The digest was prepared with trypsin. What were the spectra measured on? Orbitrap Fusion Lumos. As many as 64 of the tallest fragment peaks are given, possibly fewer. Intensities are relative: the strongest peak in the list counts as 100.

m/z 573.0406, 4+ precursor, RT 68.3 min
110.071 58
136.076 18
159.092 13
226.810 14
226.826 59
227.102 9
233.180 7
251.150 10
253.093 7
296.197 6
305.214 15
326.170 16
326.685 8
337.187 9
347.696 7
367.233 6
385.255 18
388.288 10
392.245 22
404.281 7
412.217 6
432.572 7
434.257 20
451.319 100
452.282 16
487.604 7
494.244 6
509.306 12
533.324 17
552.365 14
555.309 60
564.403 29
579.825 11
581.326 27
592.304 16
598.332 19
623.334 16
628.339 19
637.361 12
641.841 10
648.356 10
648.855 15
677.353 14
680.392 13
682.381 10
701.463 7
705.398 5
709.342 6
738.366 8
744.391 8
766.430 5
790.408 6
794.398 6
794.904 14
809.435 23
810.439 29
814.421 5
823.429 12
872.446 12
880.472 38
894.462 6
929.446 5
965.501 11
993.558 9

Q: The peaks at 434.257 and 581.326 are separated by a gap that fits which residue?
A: Gap of 147.069 observed, consistent with residue mass 147.068 for phenylalanine (F).

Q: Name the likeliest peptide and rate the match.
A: [TMTpro]-EFYQHLTHDWNEPLR (prob. 99%)

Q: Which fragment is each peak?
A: {"385.255": "y_3", "628.339": "y_5", "814.421": "y_6", "929.446": "y_7", "434.257": "b_1", "581.326": "b_2", "744.391": "b_3", "872.446": "b_4", "738.366": "b_9²⁺", "110.071": "immonium H", "136.076": "immonium Y", "159.092": "immonium W", "305.214": "cleaved tag"}

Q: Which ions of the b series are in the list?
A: b1, b2, b3, b4 and b9.

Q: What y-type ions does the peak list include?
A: y3, y5, y6 and y7.

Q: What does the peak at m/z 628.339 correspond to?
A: The identity of the m/z 628.339 peak is y_5: the last 5 residues (NEPLR), charge 1+.